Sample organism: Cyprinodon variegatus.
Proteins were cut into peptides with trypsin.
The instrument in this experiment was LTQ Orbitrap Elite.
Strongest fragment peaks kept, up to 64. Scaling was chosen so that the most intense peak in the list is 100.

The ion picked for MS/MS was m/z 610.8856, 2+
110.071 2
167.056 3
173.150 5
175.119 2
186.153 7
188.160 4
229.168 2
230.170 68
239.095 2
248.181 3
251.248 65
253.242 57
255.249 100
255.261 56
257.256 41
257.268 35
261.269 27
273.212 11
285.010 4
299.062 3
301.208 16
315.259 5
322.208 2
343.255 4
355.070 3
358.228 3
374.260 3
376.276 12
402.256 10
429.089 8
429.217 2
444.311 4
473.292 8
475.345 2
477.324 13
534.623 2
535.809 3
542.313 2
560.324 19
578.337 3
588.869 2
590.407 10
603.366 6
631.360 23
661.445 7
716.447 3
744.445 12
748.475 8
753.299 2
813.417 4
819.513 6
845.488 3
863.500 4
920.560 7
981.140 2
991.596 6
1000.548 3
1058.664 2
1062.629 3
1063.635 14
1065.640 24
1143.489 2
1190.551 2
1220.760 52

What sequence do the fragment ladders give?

Precursor m/z 610.8856 at 2+ works out to 1219.757 Da neutral mass.

y series, C-terminal residue first, counted from water plus a proton (19.018):
y1 376.276: +357.258 = K(+229.16)
y2 477.324: +101.048 = T
y3 590.407: +113.083 = L/I
y4 661.445: +71.038 = A
y5 748.475: +87.030 = S
y6 819.513: +71.038 = A
y7 920.560: +101.047 = T
The gap from the last y ion to the whole peptide (MH+) is 300.20, which corresponds to A with the terminal +229.16

Take a proton (1.007) as the start and read the b series from the N-terminus:
b1 301.208: +300.201 = A with the terminal +229.16
b2 402.256: +101.048 = T
b3 473.292: +71.036 = A
b4 560.324: +87.032 = S
b5 631.360: +71.036 = A
b6 744.445: +113.085 = L/I
b7 845.488: +101.043 = T
From the final b ion to the full peptide (MH+, water subtracted): 357.27 = K(+229.16)

The match is (tmt)-ATASALTK(tmt) (calculated mass 1219.754 Da). The steps do not tell L from I, so the letters chosen there are not shown by the ladders.

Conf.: very high, 99%
Peak labels:
* 230.17 = cleaved tag
* 273.21 = a1
* 301.21 = b1
* 374.26 = a2
* 376.28 = y1
* 402.26 = b2
* 473.29 = b3
* 477.32 = y2
* 542.31 = b4-H2O
* 560.32 = b4
* 590.41 = y3
* 603.37 = a5
* 631.36 = b5
* 661.45 = y4
* 716.45 = a6
* 744.45 = b6
* 748.48 = y5
* 819.51 = y6
* 845.49 = b7
* 920.56 = y7
* 1220.76 = precursor